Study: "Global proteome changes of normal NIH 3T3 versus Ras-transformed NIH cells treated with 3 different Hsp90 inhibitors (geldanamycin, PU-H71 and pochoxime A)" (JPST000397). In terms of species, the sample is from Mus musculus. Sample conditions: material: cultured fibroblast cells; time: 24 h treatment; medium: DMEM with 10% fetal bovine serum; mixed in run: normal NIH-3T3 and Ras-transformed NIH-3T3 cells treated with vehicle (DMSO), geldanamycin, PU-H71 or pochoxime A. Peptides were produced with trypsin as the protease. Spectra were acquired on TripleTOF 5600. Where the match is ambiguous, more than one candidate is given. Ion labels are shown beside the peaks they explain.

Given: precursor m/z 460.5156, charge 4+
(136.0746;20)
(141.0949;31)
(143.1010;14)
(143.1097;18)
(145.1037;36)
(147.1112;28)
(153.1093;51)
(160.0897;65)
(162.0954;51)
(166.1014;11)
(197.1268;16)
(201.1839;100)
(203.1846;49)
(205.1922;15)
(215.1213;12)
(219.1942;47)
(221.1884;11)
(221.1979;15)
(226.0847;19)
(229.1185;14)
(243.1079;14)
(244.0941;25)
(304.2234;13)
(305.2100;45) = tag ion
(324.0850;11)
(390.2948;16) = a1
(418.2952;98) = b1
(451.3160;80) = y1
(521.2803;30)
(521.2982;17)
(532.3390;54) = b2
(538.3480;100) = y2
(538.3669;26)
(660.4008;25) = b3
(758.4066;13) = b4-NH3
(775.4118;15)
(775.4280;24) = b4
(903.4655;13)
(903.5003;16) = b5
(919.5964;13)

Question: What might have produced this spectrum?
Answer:
1. [iTRAQ8plex]-LNQDQLDAVSK[iTRAQ8plex] (high)